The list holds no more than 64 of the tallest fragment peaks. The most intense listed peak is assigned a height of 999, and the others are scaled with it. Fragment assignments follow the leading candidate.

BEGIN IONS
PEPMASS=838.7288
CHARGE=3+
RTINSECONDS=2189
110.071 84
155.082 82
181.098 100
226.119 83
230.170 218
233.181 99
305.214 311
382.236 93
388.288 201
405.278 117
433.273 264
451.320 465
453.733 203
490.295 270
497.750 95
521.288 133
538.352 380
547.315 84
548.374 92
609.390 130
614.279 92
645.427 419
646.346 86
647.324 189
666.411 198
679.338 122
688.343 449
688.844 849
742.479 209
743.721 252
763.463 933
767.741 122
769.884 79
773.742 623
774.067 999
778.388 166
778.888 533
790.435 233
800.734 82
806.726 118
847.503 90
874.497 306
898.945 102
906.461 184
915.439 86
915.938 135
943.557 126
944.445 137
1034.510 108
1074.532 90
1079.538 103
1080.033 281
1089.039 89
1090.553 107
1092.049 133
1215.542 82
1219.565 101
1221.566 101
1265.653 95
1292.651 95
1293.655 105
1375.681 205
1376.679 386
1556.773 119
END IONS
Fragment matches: 763.463 (y5), 451.320 (y1), 688.343 (b11-H3PO4 2+), 538.352 (y2), 305.214 (cleaved tag), 1375.681 (b11-H3PO4), 453.733 (b6 2+), 666.411 (y4), 906.461 (b6), 521.288 (b2), 609.390 (y3), 943.557 (y7-H3PO4), 1293.655 (b10 iso1), 1292.651 (b10), 382.236 (y5 2+), 226.119 (internal PGA)
Shortlist:
1) (+304.21)-TDRGGDSIGET(+79.97)PT(+79.97)PGASK(+304.21)	0.95
Molecular formula: C86[13C]14H168N24[15N]4O42P2; Theoretical neutral mass: 2513.1697 Da; Matched intensity: 30%; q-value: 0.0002; Species: Homo sapiens; Residues whose order the peaks leave open: T1-D2, R3-D6, S7-E10, T11-T13

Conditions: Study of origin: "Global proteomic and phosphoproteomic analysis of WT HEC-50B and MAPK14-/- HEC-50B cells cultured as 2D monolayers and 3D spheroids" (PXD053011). Organism(s): Homo sapiens. Protein digestion was performed with trypsin. Mass spectrometer: Orbitrap Exploris 480. Fragmentation method: HCD.